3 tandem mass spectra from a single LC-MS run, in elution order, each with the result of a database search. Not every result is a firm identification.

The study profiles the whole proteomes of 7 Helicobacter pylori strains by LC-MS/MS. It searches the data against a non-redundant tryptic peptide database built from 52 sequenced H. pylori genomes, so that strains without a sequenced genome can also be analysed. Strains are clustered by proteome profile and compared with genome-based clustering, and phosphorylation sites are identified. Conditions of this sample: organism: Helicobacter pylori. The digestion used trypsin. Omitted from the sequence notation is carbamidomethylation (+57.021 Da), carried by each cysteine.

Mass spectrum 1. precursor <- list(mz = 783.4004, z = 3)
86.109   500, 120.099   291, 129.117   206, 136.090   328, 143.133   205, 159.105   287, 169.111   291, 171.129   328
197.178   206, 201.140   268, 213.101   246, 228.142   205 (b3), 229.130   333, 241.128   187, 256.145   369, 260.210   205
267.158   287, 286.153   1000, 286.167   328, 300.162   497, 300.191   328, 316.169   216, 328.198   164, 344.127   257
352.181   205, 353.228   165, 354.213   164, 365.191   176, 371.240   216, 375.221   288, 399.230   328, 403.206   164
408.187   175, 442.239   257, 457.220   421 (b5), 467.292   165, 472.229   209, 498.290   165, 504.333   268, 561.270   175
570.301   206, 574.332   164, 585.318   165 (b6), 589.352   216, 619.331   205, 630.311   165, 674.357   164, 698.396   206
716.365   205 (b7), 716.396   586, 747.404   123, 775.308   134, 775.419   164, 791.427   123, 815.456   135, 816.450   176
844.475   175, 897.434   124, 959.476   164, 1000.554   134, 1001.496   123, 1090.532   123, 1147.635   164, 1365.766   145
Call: IGGNDKMNGHFIGSILYVLDGK
Certainty: 60%
Could also be: WLCAEKNHRGSGHALLELEK (confidence 15%)

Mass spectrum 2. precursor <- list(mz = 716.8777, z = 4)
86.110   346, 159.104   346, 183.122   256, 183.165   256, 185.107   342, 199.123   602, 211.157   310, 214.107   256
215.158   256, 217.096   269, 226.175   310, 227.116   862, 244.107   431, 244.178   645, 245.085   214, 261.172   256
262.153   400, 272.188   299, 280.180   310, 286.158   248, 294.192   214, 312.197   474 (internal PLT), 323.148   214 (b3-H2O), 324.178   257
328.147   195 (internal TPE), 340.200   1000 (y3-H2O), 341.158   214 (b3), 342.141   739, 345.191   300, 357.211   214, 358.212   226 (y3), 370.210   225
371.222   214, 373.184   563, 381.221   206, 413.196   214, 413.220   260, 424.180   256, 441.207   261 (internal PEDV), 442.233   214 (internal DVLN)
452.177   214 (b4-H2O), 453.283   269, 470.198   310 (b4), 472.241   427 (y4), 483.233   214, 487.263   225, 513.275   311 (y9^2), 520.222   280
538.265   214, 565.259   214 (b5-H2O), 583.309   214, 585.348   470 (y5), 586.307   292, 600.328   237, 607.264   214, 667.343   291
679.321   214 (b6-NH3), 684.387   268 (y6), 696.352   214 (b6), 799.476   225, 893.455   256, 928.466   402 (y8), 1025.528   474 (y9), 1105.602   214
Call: ENPEIIFIWWISPLTPEDVLNNPK
Certainty: 85%
Elemental formula: C136H202N30O38; Calculated mass: 2863.4796 Da; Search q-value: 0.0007

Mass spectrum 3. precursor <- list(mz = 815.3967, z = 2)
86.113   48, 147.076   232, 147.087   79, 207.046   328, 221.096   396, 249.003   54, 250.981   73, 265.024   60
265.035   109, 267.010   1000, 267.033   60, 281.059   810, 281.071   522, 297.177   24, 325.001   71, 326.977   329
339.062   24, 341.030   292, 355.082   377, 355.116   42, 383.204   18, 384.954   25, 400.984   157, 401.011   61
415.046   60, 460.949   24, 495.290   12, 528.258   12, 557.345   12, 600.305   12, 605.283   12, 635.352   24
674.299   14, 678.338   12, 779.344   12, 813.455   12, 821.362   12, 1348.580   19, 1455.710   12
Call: unassigned